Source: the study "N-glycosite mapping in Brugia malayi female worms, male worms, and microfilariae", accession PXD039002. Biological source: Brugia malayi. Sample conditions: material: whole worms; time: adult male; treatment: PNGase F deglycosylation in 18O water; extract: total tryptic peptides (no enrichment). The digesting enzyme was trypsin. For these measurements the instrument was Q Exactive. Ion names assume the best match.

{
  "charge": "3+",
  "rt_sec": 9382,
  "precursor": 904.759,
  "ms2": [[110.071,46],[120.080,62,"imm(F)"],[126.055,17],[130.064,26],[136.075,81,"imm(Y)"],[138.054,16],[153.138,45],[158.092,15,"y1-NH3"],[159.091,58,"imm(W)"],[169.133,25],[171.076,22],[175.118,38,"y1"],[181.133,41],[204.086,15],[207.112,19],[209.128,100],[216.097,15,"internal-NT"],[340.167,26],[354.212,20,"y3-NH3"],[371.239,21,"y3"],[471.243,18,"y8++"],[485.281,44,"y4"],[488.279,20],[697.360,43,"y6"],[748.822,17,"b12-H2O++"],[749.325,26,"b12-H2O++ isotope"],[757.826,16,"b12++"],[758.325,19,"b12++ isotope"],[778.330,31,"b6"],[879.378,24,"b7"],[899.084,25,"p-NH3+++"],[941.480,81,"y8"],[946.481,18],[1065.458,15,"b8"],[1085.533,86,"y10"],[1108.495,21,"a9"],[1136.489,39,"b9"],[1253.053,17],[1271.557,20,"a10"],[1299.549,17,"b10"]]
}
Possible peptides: {"TREFEDTWAYNTIGSPFPDNPVR": "99%"}
Mods: none
Elemental formula: C122H174N32O39
Calculated mass: 2711.2616 Da
Intensity explained: 65%
Cleavages seen: 12 of 22
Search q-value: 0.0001
Protein: Bm7438 (Bm7438, A0A0K0JSF1)
Species: Brugia malayi
Precursor neutral mass: 2711.255 Da
Order not fixed by the main ion series: T1-D6, N11-T12, G14-S15, P16-F17, P18-D19, P21-V22